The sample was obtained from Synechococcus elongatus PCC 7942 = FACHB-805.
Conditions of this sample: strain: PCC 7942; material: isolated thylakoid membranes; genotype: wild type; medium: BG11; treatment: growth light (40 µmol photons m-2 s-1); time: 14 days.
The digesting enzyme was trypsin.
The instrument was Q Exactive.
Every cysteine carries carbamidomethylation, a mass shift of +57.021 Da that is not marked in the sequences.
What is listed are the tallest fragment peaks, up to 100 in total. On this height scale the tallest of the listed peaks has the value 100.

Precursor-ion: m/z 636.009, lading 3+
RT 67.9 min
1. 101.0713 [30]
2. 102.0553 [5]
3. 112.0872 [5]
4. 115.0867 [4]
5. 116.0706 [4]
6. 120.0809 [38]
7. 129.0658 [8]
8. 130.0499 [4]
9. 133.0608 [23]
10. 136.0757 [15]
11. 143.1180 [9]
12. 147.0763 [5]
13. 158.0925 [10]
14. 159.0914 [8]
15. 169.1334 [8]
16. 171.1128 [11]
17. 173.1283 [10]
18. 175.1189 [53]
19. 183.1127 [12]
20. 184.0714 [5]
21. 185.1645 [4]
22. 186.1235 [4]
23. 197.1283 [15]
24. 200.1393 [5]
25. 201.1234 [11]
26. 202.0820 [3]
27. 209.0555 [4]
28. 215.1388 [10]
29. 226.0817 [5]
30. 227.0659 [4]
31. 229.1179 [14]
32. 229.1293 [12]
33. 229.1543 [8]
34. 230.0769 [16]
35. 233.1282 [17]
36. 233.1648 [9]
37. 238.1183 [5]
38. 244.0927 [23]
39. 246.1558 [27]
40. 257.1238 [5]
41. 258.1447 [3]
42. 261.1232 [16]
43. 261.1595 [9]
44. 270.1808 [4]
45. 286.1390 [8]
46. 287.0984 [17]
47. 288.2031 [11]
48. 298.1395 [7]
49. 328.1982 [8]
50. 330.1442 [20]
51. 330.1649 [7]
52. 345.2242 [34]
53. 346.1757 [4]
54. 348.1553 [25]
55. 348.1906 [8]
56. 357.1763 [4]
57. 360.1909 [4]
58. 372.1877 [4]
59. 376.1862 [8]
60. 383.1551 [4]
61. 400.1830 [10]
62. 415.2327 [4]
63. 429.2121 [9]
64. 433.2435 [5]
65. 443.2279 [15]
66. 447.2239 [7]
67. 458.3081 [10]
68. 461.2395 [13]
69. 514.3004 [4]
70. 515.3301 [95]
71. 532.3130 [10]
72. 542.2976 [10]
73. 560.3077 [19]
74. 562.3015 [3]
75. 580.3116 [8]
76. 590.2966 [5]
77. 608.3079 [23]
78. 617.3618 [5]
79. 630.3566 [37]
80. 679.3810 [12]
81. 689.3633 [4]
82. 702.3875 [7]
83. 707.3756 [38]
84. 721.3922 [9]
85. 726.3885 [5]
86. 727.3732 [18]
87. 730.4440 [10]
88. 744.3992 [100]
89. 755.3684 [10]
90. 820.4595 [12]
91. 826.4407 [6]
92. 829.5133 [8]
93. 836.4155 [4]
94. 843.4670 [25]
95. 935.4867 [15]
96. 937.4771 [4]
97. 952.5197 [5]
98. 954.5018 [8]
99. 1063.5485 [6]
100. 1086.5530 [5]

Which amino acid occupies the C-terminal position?
That is arginine (R).

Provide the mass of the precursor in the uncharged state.
Taking the proton mass 1.00728 off the m/z and then multiplying by 3 gives 1905.005 Da.

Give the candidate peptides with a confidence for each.
VPYSLFIDQVNDGLVAR (99%)

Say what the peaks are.
y_1 = 175.12; y_2 = 246.16; y_3 = 345.22; y_4 = 458.31; y_5 = 515.33; y_6 = 630.36; y_7 = 744.40; y_8 = 843.47; y_10 = 1086.55; b_2 = 197.13; b_3 = 360.19; b_4 = 447.22; b_5 = 560.31; b_6 = 707.38; b_7 = 820.46; b_8 = 935.49; b_9 = 1063.55; y_1-NH3 = 158.09; y_2-NH3 = 229.13; y_3-NH3 = 328.20; y_7-H2O = 726.39; y_7-NH3 = 727.37; y_8-NH3 = 826.44; y_9-NH3 = 954.50; y_13-H2O²⁺ = 721.39; b_4-H2O = 429.21; b_5-H2O = 542.30; b_6-H2O = 689.36; a_2 = 169.13; a_5 = 532.31; a_6 = 679.38; int. GL-CO = 143.12; int. GL = 171.11; int. SL-CO = 173.13; int. SL-H2O = 183.11; int. SL = 201.12; int. ND-CO = 202.08; int. ID = 229.12; int. ND = 230.08; int. PY-CO = 233.13; int. LF-CO = 233.16; int. DQ = 244.09; int. PY = 261.12; int. LF = 261.16; int. GLV = 270.18; int. DGL = 286.14; int. NDG = 287.10; int. PYS-H2O = 330.14; int. PYS = 348.16; int. SLF = 348.19; int. IDQ = 357.18; int. FID = 376.19; int. NDGL = 400.18; int. PYSL = 461.24; int. PYSLF = 608.31; imm Q = 101.07; imm R-NH3 = 112.09; imm F = 120.08; imm Y = 136.08